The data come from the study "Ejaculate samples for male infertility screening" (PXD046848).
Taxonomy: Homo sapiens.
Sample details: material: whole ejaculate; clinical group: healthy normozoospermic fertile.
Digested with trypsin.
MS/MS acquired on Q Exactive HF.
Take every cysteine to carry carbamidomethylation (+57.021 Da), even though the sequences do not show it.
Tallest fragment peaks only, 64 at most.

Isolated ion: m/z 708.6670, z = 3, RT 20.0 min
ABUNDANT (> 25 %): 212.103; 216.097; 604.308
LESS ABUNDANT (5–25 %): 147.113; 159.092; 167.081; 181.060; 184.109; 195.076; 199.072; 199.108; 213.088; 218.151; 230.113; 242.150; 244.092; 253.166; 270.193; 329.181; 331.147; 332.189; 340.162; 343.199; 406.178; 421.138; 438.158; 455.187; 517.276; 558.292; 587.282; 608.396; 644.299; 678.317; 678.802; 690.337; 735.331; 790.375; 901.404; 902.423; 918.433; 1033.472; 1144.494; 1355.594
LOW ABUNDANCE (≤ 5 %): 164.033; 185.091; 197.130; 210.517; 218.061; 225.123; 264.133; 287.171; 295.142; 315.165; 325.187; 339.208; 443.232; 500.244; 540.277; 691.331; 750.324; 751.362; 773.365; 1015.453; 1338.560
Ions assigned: none
What it could be: unassigned
Neutral mass: 2122.979 Da